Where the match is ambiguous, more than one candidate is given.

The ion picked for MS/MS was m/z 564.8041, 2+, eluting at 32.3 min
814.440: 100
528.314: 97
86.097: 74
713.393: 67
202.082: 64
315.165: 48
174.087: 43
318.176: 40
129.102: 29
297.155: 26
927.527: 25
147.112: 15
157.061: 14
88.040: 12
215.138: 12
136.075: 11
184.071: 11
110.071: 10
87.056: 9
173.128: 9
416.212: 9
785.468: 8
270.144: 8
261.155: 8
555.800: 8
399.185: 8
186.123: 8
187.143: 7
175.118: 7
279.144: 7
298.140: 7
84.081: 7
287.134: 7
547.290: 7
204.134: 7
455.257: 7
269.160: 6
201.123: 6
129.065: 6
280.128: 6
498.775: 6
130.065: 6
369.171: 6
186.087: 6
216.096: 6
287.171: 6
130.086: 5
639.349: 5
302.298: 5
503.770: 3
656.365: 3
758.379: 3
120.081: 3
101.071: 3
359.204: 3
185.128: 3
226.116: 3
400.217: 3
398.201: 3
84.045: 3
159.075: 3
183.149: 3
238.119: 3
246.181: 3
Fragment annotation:
147.112 y1
204.134 y2
261.155 y3
318.176 y4
528.314 y6
656.365 y7
713.393 y8
814.440 y9
927.527 y10
202.082 b2
315.165 b3
416.212 b4
129.102 y1-H2O
130.086 y1-NH3
186.123 y2-H2O
639.349 y7-NH3
455.257 y10-H2O^2
498.775 y11-H2O^2
184.071 b2-H2O
297.155 b3-H2O
298.140 b3-NH3
398.201 b4-H2O
399.185 b4-NH3
87.056 a1
174.087 a2
287.171 a3
555.800 precursor-H2O^2
159.075 int TG
173.128 int SL-CO
186.087 int GQ
187.143 int LT-CO
201.123 int SL
215.138 int LT
226.116 int QP
287.134 int TGQ
400.217 int LTGQ
84.045 imm. Q-NH3
84.081 imm. K-NH3
86.097 imm. L/I
101.071 imm. Q
Best match: NSLTGQPIGGGK, probability 99%
Elemental formula: C47H81N15O17; Precursor error: +0.1 ppm; Cleavages seen: 9 of 11; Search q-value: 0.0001; Precursor neutral mass: 1127.594 Da

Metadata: The digesting enzyme was trypsin.